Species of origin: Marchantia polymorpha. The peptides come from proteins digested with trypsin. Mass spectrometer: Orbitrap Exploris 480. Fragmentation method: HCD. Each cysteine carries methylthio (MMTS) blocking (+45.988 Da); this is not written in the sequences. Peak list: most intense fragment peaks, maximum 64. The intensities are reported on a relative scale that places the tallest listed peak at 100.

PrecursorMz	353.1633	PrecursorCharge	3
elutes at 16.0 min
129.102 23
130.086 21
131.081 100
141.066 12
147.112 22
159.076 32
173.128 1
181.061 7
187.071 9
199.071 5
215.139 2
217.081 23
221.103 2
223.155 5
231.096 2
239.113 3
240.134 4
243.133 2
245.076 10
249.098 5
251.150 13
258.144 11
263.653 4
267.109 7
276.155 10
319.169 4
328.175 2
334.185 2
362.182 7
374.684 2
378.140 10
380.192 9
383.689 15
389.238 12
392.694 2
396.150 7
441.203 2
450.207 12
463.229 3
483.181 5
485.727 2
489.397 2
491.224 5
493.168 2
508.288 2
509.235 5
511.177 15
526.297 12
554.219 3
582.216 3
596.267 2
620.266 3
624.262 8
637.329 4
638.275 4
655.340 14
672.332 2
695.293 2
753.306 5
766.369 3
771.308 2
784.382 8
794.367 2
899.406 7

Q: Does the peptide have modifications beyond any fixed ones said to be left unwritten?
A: The answer is no.

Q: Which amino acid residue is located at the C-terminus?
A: Lysine, i.e. K.

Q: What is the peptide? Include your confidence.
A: SADEEHLEK (99%)

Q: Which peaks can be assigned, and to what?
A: 147.112 -> y1 +K, 276.155 -> y2 +E, 389.238 -> y3 +L, 526.297 -> y4 +H, 263.653 -> y4++, 655.340 -> y5 +E, 328.175 -> y5++, 784.382 -> y6 +E, 392.694 -> y6++, 899.406 -> y7 +D, 450.207 -> y7++, 485.727 -> y8++ +A, 159.076 -> b2 +SA, 129.102 -> y1-H2O, 130.086 -> y1-NH3, 258.144 -> y2-H2O, 508.288 -> y4-H2O, 637.329 -> y5-H2O, 319.169 -> y5-H2O++, 766.369 -> y6-H2O, 383.689 -> y6-H2O++, 441.203 -> y7-H2O++, 141.066 -> b2-H2O, 131.081 -> a2, 187.071 -> internal-AD, 215.139 -> internal-LE-CO, 217.081 -> internal-DE-CO, 223.155 -> internal-HL-CO, 239.113 -> internal-EH-CO, 243.133 -> internal-LE, 245.076 -> internal-DE, 249.098 -> internal-EH-H2O, 251.150 -> internal-HL, 267.109 -> internal-EH, 362.182 -> internal-EHL-H2O, 378.140 -> internal-EEH-H2O, 380.192 -> internal-EHL, 396.150 -> internal-EEH, 509.235 -> internal-EEHL, 511.177 -> internal-DEEH

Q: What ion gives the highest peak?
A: At m/z 131.081: a2, corresponding to the first 2 residues (SA), charge 1+, minus CO.